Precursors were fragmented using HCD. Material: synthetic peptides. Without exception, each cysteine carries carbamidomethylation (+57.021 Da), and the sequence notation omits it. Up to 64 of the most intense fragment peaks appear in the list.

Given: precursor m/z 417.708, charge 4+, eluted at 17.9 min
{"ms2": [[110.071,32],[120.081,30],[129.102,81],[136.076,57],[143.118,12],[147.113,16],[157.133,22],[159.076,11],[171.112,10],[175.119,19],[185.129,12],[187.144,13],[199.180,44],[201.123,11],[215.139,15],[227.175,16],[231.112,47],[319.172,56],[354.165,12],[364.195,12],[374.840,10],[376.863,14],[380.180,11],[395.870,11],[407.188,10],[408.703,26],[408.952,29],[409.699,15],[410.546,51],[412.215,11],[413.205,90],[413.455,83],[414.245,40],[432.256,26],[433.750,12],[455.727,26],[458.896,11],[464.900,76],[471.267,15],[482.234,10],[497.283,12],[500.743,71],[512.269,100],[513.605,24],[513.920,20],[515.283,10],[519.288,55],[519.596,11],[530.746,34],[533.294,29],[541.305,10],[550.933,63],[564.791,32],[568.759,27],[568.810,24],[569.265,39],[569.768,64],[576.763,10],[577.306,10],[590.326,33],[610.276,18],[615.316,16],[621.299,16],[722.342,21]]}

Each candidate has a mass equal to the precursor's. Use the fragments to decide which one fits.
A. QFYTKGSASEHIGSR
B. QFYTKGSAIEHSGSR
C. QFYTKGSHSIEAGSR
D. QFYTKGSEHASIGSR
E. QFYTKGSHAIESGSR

Candidate D: QFYTKGSEHASIGSR. Compare the matched b and y ions: 10 for A, 9 for B, 9 for C, 13 for D and 9 for E.

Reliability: 0.99
Explained peaks: 110.071 is immonium H, 120.081 is immonium F, 136.076 is immonium Y, 143.118 is internal IG-CO, 159.076 is internal AS, 171.112 is internal IG, 175.119 is y1, 201.123 is internal SI, 319.172 is y3, 364.195 is y7 2+, 376.863 is y11 3+, 410.546 is y12 3+, 413.205 is precursor-H2O 4+, 413.455 is precursor-NH3 4+, 414.245 is y4-H2O, 432.256 is y4, 464.900 is y13 3+, 500.743 is y10 2+, 513.920 is y14 3+, 519.288 is y5, 530.746 is b9-H2O 2+, 564.791 is y11 2+, 590.326 is y6, 610.276 is b11-NH3 2+, 615.316 is y12 2+